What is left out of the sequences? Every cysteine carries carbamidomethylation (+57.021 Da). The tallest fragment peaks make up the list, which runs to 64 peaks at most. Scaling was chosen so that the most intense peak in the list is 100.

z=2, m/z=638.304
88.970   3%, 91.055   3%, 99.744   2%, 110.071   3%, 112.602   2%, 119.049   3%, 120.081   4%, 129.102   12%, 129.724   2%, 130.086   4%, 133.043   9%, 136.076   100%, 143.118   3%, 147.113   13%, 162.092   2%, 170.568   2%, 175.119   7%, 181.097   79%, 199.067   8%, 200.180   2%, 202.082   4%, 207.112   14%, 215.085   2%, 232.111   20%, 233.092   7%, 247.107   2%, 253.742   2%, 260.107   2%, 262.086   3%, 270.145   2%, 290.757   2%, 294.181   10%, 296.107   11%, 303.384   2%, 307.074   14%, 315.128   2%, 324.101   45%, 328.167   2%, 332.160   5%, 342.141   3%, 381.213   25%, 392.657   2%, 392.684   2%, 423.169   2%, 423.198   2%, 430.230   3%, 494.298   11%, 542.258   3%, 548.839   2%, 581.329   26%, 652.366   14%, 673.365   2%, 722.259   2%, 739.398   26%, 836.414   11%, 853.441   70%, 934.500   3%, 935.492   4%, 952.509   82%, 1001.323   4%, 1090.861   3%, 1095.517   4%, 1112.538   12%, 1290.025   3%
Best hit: YCVNSASLSFK
Est. probability: 99%
Mods: only the fixed ones
Molecular formula: C56H86N14O18S
Bonds covered: 10 of 10
Precursor neutral mass: 1274.593 Da
Peak annotations: 147.113: y1, 294.181: y2, 381.213: y3, 494.298: y4, 581.329: y5, 652.366: y6, 739.398: y7, 853.441: y8, 952.509: y9, 1112.538: y10, 324.101: b2, 423.169: b3, 129.102: y1-H2O, 130.086: y1-NH3, 836.414: y8-NH3, 934.500: y9-H2O, 1095.517: y10-NH3, 296.107: a2, 202.082: internal NS, 232.111: internal CV-CO, 260.107: internal CV, 120.081: immonium F, 133.043: immonium C(cam), 136.076: immonium Y

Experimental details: Species sampled: Schistosoma mansoni. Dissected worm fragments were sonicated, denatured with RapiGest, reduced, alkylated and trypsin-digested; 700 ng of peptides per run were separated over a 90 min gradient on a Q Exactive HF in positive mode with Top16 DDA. The sample: material: esophageal fragment of adult worm; time: adult, 45 days after mouse infection. The digestion used trypsin. Acquisition was done on Q Exactive HF.